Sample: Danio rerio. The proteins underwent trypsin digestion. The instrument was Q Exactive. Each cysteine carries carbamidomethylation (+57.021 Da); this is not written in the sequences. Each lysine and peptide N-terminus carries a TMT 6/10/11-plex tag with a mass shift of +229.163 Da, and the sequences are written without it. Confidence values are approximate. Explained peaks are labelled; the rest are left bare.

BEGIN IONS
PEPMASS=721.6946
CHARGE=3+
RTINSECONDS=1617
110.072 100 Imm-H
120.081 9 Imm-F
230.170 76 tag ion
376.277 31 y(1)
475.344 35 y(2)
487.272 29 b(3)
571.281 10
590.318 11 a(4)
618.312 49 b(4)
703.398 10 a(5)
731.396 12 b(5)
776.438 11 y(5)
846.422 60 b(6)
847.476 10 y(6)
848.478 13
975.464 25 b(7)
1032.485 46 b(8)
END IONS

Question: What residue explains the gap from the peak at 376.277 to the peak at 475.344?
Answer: A difference of 99.067 is observed; it matches valine (V), residue mass 99.068.

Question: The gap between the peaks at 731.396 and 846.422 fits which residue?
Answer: Difference 115.026, in line with aspartate (D) (residue mass 115.027).

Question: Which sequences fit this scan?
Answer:
#1 GEAMIDEGHFAGEDVK | confident

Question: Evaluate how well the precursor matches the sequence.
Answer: Calculated m/z 721.6979 implies an error of -4.6 ppm.

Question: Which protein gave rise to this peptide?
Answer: Spectrin alpha chain, non-erythrocytic 1 (sptan1, A0A8M9PQF2), residues 847 to 862.

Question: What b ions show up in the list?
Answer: b3, b4, b5, b6, b7 and b8.